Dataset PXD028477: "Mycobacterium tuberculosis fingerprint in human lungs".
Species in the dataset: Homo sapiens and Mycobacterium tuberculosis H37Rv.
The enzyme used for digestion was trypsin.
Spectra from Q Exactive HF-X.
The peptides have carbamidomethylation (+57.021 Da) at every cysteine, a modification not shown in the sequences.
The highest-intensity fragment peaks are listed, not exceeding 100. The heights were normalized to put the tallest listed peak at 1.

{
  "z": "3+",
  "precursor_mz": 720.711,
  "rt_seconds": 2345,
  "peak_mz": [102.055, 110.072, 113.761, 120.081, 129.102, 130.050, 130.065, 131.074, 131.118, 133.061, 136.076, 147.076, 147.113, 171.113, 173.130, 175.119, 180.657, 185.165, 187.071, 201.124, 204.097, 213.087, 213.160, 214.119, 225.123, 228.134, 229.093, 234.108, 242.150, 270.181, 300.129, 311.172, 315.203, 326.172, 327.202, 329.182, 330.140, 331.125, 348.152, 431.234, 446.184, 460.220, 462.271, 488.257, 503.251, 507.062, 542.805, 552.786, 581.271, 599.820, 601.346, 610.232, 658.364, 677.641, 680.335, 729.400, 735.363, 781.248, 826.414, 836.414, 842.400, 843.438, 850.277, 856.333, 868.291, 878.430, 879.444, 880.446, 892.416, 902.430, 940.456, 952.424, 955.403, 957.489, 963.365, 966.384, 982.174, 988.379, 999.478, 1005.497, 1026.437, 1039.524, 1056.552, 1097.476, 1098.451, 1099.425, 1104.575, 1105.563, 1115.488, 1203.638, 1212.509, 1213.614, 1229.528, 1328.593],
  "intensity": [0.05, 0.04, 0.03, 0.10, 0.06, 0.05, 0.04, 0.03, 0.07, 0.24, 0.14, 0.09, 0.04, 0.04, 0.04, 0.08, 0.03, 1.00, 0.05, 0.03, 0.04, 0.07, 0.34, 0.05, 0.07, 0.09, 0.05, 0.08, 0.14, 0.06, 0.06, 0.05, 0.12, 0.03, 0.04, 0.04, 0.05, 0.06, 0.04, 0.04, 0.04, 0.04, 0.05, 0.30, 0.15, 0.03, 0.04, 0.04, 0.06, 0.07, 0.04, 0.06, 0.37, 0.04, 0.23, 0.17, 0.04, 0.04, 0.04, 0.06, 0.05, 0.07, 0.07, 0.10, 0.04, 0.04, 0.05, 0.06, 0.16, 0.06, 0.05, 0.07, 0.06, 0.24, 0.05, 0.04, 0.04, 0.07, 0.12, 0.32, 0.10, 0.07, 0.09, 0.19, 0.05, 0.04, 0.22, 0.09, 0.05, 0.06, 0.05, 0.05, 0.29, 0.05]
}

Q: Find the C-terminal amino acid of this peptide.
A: Arginine (R)

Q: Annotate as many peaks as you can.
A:
- 175.119: y1
- 431.234: y4
- 488.257: y5
- 601.346: y6
- 658.364: y7
- 729.400: y8
- 843.438: y9
- 957.489: y10
- 1056.552: y11
- 581.271: b6
- 680.335: b7
- 892.416: b9
- 1005.497: b10
- 503.251: b10++
- 1104.575: b11
- 552.786: b11++
- 1203.638: b12
- 826.414: y9-NH3
- 940.456: y10-NH3
- 1039.524: y11-NH3
- 228.134: int(GIG)
- 242.150: int(AGI)
- 300.129: int(NNA)
- 326.172: int(PDI)
- 102.055: immonium E
- 110.072: immonium H

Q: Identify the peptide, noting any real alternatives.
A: VSAEHGVPDIVVNNAGIGQAGR
Chance of being right: 99%